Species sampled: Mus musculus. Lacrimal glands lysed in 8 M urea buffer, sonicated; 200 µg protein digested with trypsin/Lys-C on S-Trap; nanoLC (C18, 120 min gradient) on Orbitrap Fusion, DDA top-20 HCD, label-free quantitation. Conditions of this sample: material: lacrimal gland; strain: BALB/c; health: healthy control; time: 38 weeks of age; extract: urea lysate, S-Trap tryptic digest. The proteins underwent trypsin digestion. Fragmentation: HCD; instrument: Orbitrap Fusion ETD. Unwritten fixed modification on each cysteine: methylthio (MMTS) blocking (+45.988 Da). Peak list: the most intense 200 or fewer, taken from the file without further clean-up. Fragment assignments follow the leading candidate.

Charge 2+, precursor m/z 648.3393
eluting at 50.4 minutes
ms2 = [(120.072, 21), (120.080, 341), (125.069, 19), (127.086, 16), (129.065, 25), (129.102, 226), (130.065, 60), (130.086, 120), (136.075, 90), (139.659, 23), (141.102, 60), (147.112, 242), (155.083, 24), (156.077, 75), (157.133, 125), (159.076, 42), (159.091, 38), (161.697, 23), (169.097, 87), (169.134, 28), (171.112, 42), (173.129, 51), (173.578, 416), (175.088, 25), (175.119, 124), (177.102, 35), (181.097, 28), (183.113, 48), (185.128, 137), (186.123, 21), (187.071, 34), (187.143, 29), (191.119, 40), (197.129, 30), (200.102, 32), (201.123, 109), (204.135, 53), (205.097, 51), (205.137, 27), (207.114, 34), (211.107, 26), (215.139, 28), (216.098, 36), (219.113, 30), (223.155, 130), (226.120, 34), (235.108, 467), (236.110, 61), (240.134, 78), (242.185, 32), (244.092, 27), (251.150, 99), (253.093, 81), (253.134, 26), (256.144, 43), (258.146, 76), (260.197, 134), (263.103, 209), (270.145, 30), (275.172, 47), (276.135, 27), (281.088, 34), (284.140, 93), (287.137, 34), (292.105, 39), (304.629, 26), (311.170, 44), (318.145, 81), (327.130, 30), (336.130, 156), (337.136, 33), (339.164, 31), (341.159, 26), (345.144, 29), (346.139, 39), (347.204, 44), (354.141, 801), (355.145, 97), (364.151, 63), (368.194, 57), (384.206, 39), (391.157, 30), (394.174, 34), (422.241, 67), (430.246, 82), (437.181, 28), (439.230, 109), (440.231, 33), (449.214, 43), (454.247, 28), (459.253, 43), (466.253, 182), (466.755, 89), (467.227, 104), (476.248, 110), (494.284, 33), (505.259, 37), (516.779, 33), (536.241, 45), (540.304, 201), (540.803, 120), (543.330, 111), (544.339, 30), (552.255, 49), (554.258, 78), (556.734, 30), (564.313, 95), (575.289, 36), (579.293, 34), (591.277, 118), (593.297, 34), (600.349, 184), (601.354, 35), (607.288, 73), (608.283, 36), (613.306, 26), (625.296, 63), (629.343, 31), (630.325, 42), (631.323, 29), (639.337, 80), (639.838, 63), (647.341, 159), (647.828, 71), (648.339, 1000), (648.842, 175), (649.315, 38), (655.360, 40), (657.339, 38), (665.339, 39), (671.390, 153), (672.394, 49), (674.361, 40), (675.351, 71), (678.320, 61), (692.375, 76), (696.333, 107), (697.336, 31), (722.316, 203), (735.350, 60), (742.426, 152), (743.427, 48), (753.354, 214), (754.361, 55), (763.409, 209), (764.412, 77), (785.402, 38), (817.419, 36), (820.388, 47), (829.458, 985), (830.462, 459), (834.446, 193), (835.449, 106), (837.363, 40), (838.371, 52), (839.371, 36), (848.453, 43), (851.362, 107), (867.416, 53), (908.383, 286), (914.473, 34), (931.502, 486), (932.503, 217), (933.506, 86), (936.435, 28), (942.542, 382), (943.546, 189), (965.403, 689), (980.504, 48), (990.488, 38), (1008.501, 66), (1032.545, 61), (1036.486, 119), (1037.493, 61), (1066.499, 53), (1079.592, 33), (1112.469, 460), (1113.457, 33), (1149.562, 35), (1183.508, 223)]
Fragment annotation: y1 at 147.112 | y2 at 260.197 | y4 at 543.330 | y5 at 600.349 | y6 at 671.390 | y7 at 742.426 | y8 at 829.458 | y9 at 942.542 | y10 at 1079.592 | y10^2 at 540.304 | b3 at 354.141 | b4 at 467.227 | b5 at 554.258 | b6 at 625.296 | b7 at 696.333 | b8 at 753.354 | b10 at 1036.486 | b11 at 1149.562 | b11^2 at 575.289 | y1-H2O at 129.102 | y1-NH3 at 130.086 | y2-H2O at 242.185 | b3-H2O at 336.130 | b4-H2O at 449.214 | b6-H2O at 607.288 | b7-H2O at 678.320 | b8-H2O at 735.350 | a4 at 439.230 | parent-H2O^2 at 639.337 | parent^2 at 648.339 | int(AAG) at 200.102 | int(AGP) at 226.120 | int(SAAG) at 287.137 | int(GPW) at 341.159 | int(GPWL) at 454.247 | imm(W) at 159.091 | b3-H2O 13C at 337.136 | b3 13C at 355.145 | a4 13C at 440.231 | y10^2 13C at 540.803 | y5 13C at 601.354 | parent-H2O^2 13C at 639.838 | parent^2 13C at 648.842 | y6 13C at 672.394 | b7 13C at 697.336 | y7 13C at 743.427 | b8 13C at 754.361 | y8 13C at 830.462 | y9 13C at 943.546 | b10 13C at 1037.493
Matches:
  TDHISAAGPWLK (0.99)
Theoretical neutral mass: 1294.6670 Da
Error: -2.3 ppm
Specificity: one end was not made by the enzyme